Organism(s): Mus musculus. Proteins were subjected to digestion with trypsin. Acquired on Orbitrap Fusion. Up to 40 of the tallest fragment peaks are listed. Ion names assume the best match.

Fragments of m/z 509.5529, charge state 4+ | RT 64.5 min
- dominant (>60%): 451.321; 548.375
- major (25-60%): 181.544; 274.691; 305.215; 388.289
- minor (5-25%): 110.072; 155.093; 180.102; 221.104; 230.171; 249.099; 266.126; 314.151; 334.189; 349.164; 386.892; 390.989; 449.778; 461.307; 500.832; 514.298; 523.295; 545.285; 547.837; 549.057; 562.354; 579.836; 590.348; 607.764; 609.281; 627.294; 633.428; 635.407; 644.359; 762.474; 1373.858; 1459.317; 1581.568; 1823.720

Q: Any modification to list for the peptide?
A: Yes. Mods: oxidation on M2, a TMTpro tag on K7 and a TMTpro tag on K12.

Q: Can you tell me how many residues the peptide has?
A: The peptide is 12 residues long.

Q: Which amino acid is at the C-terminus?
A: K = lysine.

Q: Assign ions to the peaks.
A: 451.321 (y1) | 548.375 (y2) | 274.691 (y2 2+) | 635.407 (y3) | 627.294 (b5) | 314.151 (b5 2+) | 579.836 (b7 2+) | 386.892 (b7 3+) | 644.359 (b8 2+) | 334.189 (b3-CH4SO) | 609.281 (b5-H2O) | 266.126 (internal HQ) | 562.354 (internal K[+304.2071]E) | 633.428 (internal TVK[+304.2071]) | 762.474 (internal TVK[+304.2071]E) | 110.072 (Imm-H) | 305.215 (intact tag)

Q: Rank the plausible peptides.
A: IM[+15.9949]HQTVK[+304.2071]ELSPK[+304.2071] (prob. 0.98)